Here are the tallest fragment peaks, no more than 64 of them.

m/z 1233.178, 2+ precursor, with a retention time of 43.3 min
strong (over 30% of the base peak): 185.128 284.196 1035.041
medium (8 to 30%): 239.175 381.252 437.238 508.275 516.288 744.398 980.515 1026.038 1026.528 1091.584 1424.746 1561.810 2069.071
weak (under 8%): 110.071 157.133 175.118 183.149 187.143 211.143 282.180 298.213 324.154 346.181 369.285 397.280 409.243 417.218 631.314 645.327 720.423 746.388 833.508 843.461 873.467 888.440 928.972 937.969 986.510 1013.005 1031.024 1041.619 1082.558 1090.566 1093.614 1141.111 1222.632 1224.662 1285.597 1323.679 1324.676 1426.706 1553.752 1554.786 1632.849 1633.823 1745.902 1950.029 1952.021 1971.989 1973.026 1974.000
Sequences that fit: {"LAVLPPELAHTTELHVLDVAGNR": 0.99}
Molecular formula: C110H181N31O33
Share of listed intensity explained: 85%
Species: Homo sapiens
Precursor neutral mass: 2464.341 Da
Order taken from the database: L1-A2, P6-E7, G21-N22
Peaks accounted for: 175.118 [y1 +R] | 346.181 [y3 +GN] | 417.218 [y4 +A] | 516.288 [y5 +V] | 631.314 [y6 +D] | 744.398 [y7 +L] | 843.461 [y8 +V] | 980.515 [y9 +H] | 1093.614 [y10 +L] | 1222.632 [y11 +E] | 1323.679 [y12 +T] | 1424.746 [y13 +T] | 1561.810 [y14 +H] | 1632.849 [y15 +A] | 1745.902 [y16 +L] | 873.467 [y16^2] | 1971.989 [y18 +PE] | 986.510 [y18^2] | 2069.071 [y19 +P] | 1035.041 [y19^2] | 1091.584 [y20^2 +L] | 1141.111 [y21^2 +V] | 185.128 [b2 +LA] | 284.196 [b3 +V] | 397.280 [b4 +L] | 720.423 [b7 +PPE] | 833.508 [b8 +L] | 1041.619 [b10 +AH] | 928.972 [y17-H2O^2] | 1026.038 [y19-H2O^2] | 1026.528 [y19-NH3^2] | 1082.558 [y20-H2O^2] | 157.133 [a2] | 369.285 [a4] | 1224.662 [precursor-NH3^2] | 183.149 [internal-LP-CO] | 211.143 [internal-LP] | 324.154 [internal-PPE] | 381.252 [internal-AVLP] | 437.238 [internal-LPPE] | 508.275 [internal-PPELA] | 110.071 [immonium H] | 1324.676 [y12+i]

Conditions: Taxon: Homo sapiens. Experimental condition: run type: fraction series; strain: HCCLM3; material: cells; health: hepatocellular carcinoma; method: Q Exactive, data-dependent LC-MS/MS. Precursor fragmentation: HCD.